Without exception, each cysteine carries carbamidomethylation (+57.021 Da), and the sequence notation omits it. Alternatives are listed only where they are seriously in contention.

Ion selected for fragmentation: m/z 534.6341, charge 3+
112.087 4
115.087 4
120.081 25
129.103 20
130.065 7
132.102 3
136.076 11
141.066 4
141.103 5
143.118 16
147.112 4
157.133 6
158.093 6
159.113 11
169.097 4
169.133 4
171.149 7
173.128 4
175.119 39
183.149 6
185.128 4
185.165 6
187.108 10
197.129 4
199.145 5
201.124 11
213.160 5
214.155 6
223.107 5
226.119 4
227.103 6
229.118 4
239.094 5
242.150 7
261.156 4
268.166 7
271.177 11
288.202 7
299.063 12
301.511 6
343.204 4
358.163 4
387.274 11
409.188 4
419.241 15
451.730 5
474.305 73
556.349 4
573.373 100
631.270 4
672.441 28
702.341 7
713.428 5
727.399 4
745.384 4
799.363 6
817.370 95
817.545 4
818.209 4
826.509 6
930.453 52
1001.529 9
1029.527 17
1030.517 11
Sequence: SVRETEDLVVSVLR - 99%
Modifications: none; Molecular formula: C68H120N20O24; Error: +1.3 ppm; From protein: Potassium channel family protein (OGH68_18905, A0ABY6IAU8); Location: 309-322; Organism: Streptomyces peucetius; Order taken from the database: S1-V2, R3-E6
Peak labels:
112.087 4 imm R-NH3
115.087 4 none
120.081 25 none
129.103 20 none
130.065 7 none
132.102 3 none
136.076 11 none
141.066 4 none
141.103 5 none
143.118 16 none
147.112 4 none
157.133 6 none
158.093 6 y1-NH3+
159.113 11 a2+
169.097 4 b2-H2O+
169.133 4 none
171.149 7 VV-CO internal
173.128 4 none
175.119 39 y1+
183.149 6 none
185.128 4 none
185.165 6 LV-CO internal
187.108 10 b2+
197.129 4 none
199.145 5 VV internal
201.124 11 DL-CO internal
213.160 5 LV internal
214.155 6 none
223.107 5 none
226.119 4 none
227.103 6 none
229.118 4 DL internal
239.094 5 none
242.150 7 none
261.156 4 none
268.166 7 none
271.177 11 y2-NH3+
288.202 7 y2+
299.063 12 none
301.511 6 none
343.204 4 none
358.163 4 EDL internal
387.274 11 y3+
409.188 4 b7++
419.241 15 none
451.730 5 none
474.305 73 y4+
556.349 4 y5-NH3+
573.373 100 y5+
631.270 4 none
672.441 28 y6+
702.341 7 b6+
713.428 5 none
727.399 4 none
745.384 4 none
799.363 6 b7-H2O+
817.370 95 b7+
817.545 4 none
818.209 4 none
826.509 6 none
930.453 52 b8+
1001.529 9 a9+
1029.527 17 b9+
1030.517 11 none

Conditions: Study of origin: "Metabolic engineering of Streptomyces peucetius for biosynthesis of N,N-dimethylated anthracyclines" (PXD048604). Taxonomy: Streptomyces peucetius subsp. caesius. Protein cleavage by trypsin. Instrument used: Q Exactive HF. Fragmentation used: HCD.